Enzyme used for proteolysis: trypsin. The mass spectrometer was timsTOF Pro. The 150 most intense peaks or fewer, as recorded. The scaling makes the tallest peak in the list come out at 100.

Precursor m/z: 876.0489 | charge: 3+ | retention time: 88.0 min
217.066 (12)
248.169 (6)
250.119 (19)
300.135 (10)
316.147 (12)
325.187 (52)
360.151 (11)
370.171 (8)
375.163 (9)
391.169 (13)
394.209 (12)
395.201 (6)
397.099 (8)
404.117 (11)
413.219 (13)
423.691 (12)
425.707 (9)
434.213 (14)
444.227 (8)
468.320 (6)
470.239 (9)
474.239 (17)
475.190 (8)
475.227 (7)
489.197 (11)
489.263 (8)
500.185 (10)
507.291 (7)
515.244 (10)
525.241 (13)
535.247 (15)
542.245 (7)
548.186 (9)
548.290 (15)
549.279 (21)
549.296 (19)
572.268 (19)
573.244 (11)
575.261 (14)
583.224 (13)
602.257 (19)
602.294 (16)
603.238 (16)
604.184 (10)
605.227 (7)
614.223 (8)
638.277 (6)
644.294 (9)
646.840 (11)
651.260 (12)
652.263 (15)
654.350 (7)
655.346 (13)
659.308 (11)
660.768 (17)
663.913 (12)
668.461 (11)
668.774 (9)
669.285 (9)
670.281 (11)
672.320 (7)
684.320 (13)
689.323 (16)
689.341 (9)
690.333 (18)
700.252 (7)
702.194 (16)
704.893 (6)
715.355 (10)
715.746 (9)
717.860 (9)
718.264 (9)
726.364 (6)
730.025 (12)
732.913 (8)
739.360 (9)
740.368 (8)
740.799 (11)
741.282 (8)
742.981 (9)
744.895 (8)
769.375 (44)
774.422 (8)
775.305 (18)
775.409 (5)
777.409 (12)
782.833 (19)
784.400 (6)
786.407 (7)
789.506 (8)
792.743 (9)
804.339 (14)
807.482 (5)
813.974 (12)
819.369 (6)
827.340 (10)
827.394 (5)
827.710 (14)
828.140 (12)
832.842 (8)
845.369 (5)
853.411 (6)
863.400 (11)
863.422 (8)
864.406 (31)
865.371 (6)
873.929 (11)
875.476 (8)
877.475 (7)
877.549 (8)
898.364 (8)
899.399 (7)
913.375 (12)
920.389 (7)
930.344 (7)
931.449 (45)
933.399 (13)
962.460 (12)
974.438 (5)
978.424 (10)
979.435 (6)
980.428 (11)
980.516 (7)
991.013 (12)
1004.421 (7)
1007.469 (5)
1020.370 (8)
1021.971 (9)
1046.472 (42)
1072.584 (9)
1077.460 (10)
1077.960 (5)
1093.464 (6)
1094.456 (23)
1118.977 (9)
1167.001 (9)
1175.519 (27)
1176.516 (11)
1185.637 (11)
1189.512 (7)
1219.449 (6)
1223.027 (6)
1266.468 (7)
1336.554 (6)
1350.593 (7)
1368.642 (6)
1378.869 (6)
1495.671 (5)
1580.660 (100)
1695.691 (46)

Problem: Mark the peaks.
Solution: 250.12 [a2+] | 325.19 [PVQ internal] | 375.16 [b3+] | 423.69 [y6-NH3++] | 474.24 [b4+] | 489.20 [EDPF internal] | 548.29 [y4+] | 602.26 [y9-H2O++] | 602.29 [b5+] | 603.24 [PFDQD internal] | 659.31 [y5-H2O+] | 668.77 [y10++] | 689.32 [b6+] | 718.26 [PFDQDD internal] | 784.40 [b7-H2O+] | 863.40 [y6+] | 931.45 [b8+] | 978.42 [y7+] | 979.44 [y7+ M+1] | 1004.42 [y16-NH3++] | 1046.47 [b9+] | 1093.46 [y8+] | 1336.55 [y10+] | 1580.66 [y12+] | 1695.69 [y13+]

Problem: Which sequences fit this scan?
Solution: NYPVQSIEDPFDQDDWENWTK (99%)

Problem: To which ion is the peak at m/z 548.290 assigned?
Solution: Peak at m/z 548.290, assigned y4+: the last 4 residues (NWTK), charge 1+.

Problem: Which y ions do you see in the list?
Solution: y4, y6, y7, y8, y10, y12 and y13.

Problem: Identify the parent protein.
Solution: Beta-enolase (A0A8C1M7U9, Cyprinus carpio), residues 513 to 533; the same sequence is also encoded elsewhere (other genes: 14).

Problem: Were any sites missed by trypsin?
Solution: Missed sites: 0.